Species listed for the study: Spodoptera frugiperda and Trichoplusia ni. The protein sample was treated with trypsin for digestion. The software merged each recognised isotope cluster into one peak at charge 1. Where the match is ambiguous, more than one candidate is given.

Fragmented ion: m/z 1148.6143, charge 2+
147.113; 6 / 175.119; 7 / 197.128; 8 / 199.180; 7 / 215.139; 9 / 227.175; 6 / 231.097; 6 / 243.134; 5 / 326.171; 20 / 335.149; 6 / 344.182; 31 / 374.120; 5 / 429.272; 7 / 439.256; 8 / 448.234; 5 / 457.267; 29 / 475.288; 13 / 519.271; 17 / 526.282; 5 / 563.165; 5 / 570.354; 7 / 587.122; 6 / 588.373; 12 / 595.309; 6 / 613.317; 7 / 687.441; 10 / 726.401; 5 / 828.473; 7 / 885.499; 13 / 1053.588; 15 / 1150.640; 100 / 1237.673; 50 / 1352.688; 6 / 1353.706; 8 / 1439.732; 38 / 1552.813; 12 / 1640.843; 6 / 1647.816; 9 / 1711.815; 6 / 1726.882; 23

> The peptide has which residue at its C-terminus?
Arginine, i.e. R.

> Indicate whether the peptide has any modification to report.
Yes, as follows: carbamidomethylation on C21.

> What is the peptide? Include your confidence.
LTELISSLSDSPPAGPLVALC[Carbamidomethyl]R (99%)

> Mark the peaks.
175.119: y1 | 335.149: y2 | 448.234: y3 | 519.271: y4 | 828.473: y7 | 885.499: y8 | 1053.588: y10 | 1150.640: y11 | 1237.673: y12 | 1352.688: y13 | 1439.732: y14 | 1552.813: y15 | 1726.882: y17 | 215.139: b2 | 344.182: b3 | 457.267: b4 | 570.354: b5 | 197.128: b2-H2O | 326.171: b3-H2O | 439.256: b4-H2O | 726.401: b7-H2O | 429.272: a4 | 199.180: int(LI-CO) | 227.175: int(LI) | 231.097: int(TE) | 243.134: int(EL)

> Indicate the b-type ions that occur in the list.
b2, b3, b4 and b5.

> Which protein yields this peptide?
RNA cytidine acetyltransferase (LOC118271275, A0A9R0DR79, Spodoptera frugiperda), residues 227 to 248; it is shared, with other genes numbering 2.